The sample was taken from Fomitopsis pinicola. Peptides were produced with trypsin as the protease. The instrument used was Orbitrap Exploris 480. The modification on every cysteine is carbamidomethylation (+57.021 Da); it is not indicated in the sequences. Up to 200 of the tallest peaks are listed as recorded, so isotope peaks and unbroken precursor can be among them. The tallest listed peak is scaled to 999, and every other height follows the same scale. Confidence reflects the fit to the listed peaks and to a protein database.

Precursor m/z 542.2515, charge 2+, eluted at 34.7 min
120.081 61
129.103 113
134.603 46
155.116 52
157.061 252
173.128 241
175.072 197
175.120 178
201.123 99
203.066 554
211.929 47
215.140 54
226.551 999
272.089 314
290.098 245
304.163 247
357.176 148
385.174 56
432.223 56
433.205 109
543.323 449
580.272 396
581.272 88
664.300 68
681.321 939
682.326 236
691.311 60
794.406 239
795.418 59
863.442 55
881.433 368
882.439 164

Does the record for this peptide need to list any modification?
No modification to report.

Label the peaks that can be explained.
175.12 → y(1) +R
304.16 → y(2) +E
433.21 → y(3) +E
580.27 → y(4) +F
681.32 → y(5) +T
794.41 → y(6) +L
881.43 → y(7) +S
203.07 → b(2) +SD
290.10 → b(3) +S
664.30 → y(5)-NH3
432.22 → y(7)-H2O^2+
272.09 → b(3)-H2O
385.17 → b(4)-H2O
175.07 → a(2)
173.13 → internal SL-CO
201.12 → internal SL
215.14 → internal LT
120.08 → immonium F
581.27 → y(4) isotope
682.33 → y(5) isotope
882.44 → y(7) isotope

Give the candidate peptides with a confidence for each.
{"SDSLTFEER": "confident"}

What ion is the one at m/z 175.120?
Identity of m/z 175.120: y(1) - the last residue (R), charge 1+.

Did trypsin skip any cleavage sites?
The peptide contains none.